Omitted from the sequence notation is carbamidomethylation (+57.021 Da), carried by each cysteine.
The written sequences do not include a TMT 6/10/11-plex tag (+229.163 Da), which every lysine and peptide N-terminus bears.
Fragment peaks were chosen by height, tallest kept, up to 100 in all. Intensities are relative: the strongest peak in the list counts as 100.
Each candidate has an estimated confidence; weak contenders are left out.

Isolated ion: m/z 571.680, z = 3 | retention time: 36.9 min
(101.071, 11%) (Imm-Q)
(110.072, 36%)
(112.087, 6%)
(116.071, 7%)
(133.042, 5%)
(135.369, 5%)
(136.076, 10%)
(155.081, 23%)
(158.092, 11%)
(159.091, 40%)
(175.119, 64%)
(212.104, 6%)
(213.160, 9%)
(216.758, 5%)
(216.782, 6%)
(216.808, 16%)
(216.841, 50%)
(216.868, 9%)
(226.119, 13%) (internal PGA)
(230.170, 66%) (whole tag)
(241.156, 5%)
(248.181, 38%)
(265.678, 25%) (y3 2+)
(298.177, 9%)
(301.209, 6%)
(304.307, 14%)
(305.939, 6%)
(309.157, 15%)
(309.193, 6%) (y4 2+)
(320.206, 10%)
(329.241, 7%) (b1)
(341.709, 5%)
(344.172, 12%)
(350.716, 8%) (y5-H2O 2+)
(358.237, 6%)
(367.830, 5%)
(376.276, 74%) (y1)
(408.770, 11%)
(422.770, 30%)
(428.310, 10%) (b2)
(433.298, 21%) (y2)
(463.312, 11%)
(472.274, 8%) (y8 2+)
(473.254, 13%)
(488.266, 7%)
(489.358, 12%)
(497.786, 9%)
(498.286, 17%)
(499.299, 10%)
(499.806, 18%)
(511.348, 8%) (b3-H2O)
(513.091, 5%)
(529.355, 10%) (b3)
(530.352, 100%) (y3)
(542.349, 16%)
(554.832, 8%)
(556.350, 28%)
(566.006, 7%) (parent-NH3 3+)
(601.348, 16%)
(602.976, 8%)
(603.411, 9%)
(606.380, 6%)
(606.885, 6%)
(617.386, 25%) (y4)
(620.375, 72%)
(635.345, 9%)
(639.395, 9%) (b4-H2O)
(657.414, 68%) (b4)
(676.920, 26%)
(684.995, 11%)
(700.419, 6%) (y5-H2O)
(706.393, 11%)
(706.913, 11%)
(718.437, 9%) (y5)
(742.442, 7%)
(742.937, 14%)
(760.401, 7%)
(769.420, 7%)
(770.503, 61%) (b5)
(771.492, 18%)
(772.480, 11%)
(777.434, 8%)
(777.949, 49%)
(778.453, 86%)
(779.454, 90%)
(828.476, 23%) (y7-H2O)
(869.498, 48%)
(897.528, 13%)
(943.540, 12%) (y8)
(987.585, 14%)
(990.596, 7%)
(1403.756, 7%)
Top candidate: VVTQLPGATSPGK - 90%
Modifications: only the fixed ones | Backbone bonds with an ion: 10 of 12 | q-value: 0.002 | Protein match: G protein-regulated inducer of neurite outgrowth 1 (Gprin1, A0A8I6AJM0) | Organism: Rattus norvegicus | Measured neutral mass: 1712.018 Da

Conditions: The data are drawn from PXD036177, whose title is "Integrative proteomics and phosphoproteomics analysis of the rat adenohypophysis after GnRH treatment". Species sampled: Rattus norvegicus. Sample details: material: adenohypophysis; multiplexed conditions: negative control and GnRH (gonadorelin) treated. Proteins were subjected to digestion with trypsin. Note that the data were acquired on Q Exactive HF with HCD fragmentation.